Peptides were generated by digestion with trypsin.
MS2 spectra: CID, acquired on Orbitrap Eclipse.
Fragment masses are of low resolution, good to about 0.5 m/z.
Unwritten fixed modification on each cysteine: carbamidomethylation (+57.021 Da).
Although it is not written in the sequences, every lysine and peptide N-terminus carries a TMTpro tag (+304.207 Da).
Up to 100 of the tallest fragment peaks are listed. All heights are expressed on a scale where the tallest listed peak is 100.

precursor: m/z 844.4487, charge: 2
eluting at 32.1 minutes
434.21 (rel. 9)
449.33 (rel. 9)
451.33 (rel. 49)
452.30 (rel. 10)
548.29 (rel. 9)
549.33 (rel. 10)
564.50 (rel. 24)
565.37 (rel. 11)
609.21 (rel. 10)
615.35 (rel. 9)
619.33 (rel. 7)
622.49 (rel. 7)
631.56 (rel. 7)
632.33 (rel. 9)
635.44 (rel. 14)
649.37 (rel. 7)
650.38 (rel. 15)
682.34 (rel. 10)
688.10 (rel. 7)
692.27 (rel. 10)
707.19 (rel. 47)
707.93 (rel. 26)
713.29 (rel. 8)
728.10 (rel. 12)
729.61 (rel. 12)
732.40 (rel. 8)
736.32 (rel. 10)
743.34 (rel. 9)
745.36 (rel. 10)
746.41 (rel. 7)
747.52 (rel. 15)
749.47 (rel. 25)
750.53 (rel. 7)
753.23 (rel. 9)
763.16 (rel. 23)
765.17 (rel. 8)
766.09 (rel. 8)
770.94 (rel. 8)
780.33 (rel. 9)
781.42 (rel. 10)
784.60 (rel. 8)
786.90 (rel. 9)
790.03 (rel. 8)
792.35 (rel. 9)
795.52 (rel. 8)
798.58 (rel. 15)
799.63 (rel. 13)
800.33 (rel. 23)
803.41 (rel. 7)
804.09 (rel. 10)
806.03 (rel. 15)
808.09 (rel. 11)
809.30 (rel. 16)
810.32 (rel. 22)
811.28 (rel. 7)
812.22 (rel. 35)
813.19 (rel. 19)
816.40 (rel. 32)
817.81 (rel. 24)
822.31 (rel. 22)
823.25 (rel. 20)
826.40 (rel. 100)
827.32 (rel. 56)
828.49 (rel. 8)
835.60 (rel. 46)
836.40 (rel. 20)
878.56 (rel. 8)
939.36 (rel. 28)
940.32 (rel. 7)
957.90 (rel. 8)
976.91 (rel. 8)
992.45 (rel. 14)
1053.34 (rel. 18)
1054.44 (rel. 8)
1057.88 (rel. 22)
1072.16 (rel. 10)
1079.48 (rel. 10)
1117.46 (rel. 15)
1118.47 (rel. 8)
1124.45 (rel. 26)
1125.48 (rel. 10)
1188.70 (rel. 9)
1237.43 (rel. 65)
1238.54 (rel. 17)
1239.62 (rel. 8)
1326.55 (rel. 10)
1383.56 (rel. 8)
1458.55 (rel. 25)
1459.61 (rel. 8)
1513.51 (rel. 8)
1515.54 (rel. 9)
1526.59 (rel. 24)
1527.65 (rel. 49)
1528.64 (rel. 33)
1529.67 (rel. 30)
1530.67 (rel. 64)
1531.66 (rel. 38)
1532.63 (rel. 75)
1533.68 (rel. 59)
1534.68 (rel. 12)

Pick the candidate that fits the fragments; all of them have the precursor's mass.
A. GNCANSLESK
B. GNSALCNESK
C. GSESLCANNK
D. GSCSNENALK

D

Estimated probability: 99%
Peaks accounted for:
- 1237.43: b9
- 451.33: y1
- 835.60: precursor-H2O++
- 939.36: b6
- 1124.45: b8
- 749.47: y4
- 564.50: y2
- 810.32: b5
- 1053.34: b7
- 1238.54: b9 M+1
- 635.44: y3
- 992.45: y6
- 565.37: y2 M+1
- 1079.48: y7
- 609.21: b3
- 1326.55: y9
- 452.30: y1 M+1
- 1125.48: b8 M+1
- 792.35: b5-H2O
- 449.33: b2
- 732.40: y4-NH3
- 878.56: y5
- 1054.44: b7 M+1
- 940.32: b6 M+1
- 811.28: b5 M+1
- 750.53: y4 M+1